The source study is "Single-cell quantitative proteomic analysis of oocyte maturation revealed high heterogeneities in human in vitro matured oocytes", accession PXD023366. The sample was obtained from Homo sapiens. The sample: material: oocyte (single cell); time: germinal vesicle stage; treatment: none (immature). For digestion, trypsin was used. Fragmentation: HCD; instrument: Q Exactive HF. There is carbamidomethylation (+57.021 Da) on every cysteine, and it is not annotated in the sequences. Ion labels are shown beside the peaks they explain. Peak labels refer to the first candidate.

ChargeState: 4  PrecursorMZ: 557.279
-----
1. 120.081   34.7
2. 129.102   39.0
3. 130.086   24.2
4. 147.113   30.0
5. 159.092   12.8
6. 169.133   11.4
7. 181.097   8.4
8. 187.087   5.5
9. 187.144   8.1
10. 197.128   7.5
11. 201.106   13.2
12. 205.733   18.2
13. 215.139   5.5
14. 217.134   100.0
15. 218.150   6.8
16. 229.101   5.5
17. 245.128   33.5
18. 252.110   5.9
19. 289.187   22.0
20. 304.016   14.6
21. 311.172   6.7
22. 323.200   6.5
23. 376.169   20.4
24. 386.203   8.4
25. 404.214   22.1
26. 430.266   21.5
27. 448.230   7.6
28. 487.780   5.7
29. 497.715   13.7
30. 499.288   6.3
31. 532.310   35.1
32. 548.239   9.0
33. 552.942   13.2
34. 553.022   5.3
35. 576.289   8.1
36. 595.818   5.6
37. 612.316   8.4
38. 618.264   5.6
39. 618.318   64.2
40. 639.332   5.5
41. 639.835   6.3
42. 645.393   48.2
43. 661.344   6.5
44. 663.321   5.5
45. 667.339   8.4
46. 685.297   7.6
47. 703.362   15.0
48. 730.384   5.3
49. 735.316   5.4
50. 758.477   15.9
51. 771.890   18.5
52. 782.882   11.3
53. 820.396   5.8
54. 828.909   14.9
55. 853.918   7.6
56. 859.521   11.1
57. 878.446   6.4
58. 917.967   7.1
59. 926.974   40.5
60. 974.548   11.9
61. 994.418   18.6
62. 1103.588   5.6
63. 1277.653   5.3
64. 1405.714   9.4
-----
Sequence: no reliable match
Neutral mass: 2225.087 Da